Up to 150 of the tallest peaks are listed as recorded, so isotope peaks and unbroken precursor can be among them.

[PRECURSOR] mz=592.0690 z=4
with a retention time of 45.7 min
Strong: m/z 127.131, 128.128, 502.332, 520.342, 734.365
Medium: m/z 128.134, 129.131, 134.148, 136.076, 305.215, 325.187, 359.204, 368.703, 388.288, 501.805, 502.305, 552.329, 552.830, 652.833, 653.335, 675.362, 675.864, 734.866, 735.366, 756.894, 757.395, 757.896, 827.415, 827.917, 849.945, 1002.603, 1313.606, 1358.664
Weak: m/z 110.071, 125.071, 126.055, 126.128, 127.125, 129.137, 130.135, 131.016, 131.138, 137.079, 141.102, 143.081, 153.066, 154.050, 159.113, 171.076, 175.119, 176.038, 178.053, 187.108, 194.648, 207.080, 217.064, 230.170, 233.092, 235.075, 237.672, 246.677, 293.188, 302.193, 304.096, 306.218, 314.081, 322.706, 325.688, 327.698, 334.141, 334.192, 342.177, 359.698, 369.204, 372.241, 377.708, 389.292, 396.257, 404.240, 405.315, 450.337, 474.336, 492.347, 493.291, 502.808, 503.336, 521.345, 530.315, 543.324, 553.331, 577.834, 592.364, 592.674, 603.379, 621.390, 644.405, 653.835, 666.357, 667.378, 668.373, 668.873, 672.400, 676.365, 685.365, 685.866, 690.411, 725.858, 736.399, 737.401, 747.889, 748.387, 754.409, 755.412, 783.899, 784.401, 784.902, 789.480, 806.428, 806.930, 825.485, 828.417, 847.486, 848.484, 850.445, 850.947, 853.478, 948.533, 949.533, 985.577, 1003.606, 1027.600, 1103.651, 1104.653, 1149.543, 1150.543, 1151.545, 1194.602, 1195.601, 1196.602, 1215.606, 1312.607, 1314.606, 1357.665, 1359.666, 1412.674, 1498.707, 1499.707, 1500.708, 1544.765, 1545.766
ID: K(+304.21)SM(+15.99)SVYC(+57.02)TPTRADPK(+304.21)
P(correct): 0.65
Other contenders: none in contention
Neutral mass: 2364.247 Da
Interpreted peaks: 127.131 = tag reporter, 128.128 = tag reporter, 502.332 = b2-H2O, 520.342 = b2, 756.894 = y10^2, 757.395 = y10^2 13C, 305.215 = intact tag, 134.148 = tag reporter, 136.076 = immonium Y, 675.362 = y9^2, 129.131 = tag reporter, 128.134 = tag reporter, 368.703 = b4-H2O^2, 675.864 = y9^2 13C, 325.187 = b3-H2O^2, 849.945 = y12^2, 757.896 = y10^2 13C2, 736.399 = b4-H2O, 850.445 = y12^2 13C, 754.409 = b4, 503.336 = b2-H2O 13C, 521.345 = b2 13C, 127.125 = tag reporter, 405.315 = a1, 806.428 = y11^2, 334.192 = b3^2, 126.128 = tag reporter, 667.378 = b3, 334.141 = int. M(+15.99)SV, 806.930 = y11^2 13C, 676.365 = y9^2 13C2, 850.947 = y12^2 13C2, 853.478 = b5, 369.204 = b4-H2O^2 13C, 130.135 = tag reporter, 690.411 = b4-CH4SO, 377.708 = b4^2, 492.347 = a2, 129.137 = tag reporter, 325.688 = b3-H2O^2 13C, 737.401 = b4-H2O 13C, 666.357 = y9-H2O^2, 755.412 = b4 13C, 603.379 = b3-CH4SO, 131.138 = tag reporter, 825.485 = a5, 748.387 = y10-NH3^2, 747.889 = y10-H2O^2, 306.218 = intact tag 13C, 789.480 = b5-CH4SO, 137.079 = immonium Y 13C

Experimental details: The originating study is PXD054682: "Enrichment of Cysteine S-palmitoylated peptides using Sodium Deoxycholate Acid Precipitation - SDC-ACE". The study covers Acyrthosiphon pisum and Mus musculus. The study introduces SDC-ACE, an enrichment method for S-palmitoylated peptides based on their co-precipitation with sodium deoxycholate under acidic conditions. It is applied to mouse brain, to six mouse tissues compared by TMTpro labelling, and to brains of diabetic db/db mice versus wild type. Experimental condition: material: tissue membrane protein fraction (pooled TMT mix of six tissues); tmt channels: kidney, heart, brain, liver, brown adipose tissue, white adipose tissue (2 replicates each), tissue mixture; extract: SDC-ACE enriched de-palmitoylated peptides; method: TMTpro labelling, high pH RP fractionation, Orbitrap Exploris 480, HCD; fraction: high pH fraction 05. Protein digestion was performed with trypsin. Note that fragmentation was by HCD.